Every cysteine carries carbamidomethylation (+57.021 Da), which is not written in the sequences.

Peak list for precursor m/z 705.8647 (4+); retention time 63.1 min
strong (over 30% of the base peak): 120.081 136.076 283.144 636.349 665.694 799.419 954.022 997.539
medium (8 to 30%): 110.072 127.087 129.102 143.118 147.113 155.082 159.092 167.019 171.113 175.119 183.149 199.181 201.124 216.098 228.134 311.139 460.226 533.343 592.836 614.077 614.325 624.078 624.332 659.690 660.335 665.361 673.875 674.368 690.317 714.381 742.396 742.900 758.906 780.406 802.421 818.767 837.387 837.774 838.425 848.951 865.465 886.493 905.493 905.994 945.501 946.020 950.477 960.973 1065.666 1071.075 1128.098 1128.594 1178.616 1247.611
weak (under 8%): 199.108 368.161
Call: FYGPTNFSPIVNHVARFAAQATQQR
Reliability: 99%
Alternative assignments: nothing close
Calculated monoisotopic mass: 2819.4256 Da | Mass error: +1.5 ppm | Explained intensity: 72% | Bond coverage: 15 of 24 | Organism: Homo sapiens
Marked peaks:
mz,ion
110.072,imm. H
120.081,imm. F
127.087,GP-CO internal
136.076,imm. Y
143.118,VA-CO internal
155.082,GP internal
171.113,VA internal
175.119,y(1)+
199.108,PT internal
216.098,TN internal
283.144,a(2)+
311.139,b(2)+
368.161,b(3)+
614.077,y(22)++++
614.325,y(22)++++ isotope
624.332,y(11)++
636.349,y(17)+++
665.361,y(18)+++
665.694,y(18)+++ isotope
673.875,y(12)++
714.381,y(19)+++
742.396,y(13)++
742.900,y(13)++ isotope
799.419,y(14)++
802.421,y(7)+
848.951,y(15)++
905.493,y(16)++
905.994,y(16)++ isotope
945.501,y(17)-NH3++
954.022,y(17)++
997.539,y(18)++
1071.075,y(19)++
1128.098,y(20)++
1128.594,y(20)++ isotope
1178.616,y(21)++

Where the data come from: Species sampled: Homo sapiens. Proteins were proteolysed with trypsin. Tandem mass spectra were obtained by HCD.